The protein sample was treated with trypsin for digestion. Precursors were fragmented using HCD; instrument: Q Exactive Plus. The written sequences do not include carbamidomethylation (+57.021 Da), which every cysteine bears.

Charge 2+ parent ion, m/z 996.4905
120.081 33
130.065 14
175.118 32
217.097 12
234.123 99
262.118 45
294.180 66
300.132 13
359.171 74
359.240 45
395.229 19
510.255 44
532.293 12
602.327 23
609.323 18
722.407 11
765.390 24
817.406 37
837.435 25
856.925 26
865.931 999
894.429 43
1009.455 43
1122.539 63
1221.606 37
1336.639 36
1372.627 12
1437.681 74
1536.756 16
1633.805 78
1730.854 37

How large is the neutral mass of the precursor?
1990.966 Da, the result of (m/z minus 1.00728) times 2.

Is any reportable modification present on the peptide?
The answer is no.

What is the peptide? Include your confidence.
NFPPVTDVLDEYGADALR
Match confidence: 99%
Other possibilities: -

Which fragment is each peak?
175.118: y1 +R
359.240: y3 +AL
602.327: y6 +GAD
765.390: y7 +Y
894.429: y8 +E
1009.455: y9 +D
1122.539: y10 +L
1221.606: y11 +V
1336.639: y12 +D
1437.681: y13 +T
1536.756: y14 +V
1633.805: y15 +P
817.406: y15(2+)
1730.854: y16 +P
865.931: y16(2+)
262.118: b2 +NF
359.171: b3 +P
856.925: y16-18(2+)
1372.627: b12-18
234.123: a2
294.180: PPV internal
395.229: PPVT internal
510.255: PPVTD internal
609.323: PPVTDV internal
120.081: imm. F

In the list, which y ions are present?
y1, y3, y6, y7, y8, y9, y10, y11, y12, y13, y14, y15 and y16.

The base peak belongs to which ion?
The signal at m/z 865.931 corresponds to y16(2+), namely the last 16 residues (PPVTDVLDEYGADALR), charge 2+.

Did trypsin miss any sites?
None present.

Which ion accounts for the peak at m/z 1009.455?
m/z 1009.455, ion y9, the last 9 residues (DEYGADALR), charge 1+.